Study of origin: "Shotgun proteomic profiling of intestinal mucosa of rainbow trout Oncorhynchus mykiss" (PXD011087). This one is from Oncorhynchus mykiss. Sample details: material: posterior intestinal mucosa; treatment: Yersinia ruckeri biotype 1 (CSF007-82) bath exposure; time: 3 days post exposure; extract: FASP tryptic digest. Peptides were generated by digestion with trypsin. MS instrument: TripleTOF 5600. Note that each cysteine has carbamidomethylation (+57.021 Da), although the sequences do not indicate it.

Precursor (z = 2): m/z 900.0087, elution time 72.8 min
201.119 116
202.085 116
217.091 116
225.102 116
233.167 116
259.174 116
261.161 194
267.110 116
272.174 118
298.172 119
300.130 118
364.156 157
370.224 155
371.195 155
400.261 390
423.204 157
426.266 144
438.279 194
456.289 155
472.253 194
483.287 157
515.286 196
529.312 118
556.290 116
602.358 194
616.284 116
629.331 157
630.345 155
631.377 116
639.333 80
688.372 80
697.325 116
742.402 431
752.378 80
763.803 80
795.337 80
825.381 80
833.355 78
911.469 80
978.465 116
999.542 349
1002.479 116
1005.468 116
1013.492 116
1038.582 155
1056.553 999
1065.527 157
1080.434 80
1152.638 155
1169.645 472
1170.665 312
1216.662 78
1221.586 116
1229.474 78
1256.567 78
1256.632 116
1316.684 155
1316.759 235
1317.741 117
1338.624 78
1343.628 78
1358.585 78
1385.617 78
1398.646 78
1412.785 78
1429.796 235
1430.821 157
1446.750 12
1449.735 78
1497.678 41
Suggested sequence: LAGQLFLGGSILNDGPVK
Conf.: confident, 99%
Lower-ranked matches: none close
Precursor error: +2.2 ppm
Bond coverage: 9 of 17
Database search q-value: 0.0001
Precursor neutral mass: 1798.003 Da
Ions assigned: 400.261 is y4, 483.287 is b5, 515.286 is y5, 602.358 is a6, 629.331 is y6, 630.345 is b6, 742.402 is y7, 999.542 is y10, 1056.553 is y11, 1152.638 is y12-NH3, 1169.645 is y12, 1170.665 is b12, 1412.785 is y14-NH3, 1429.796 is y14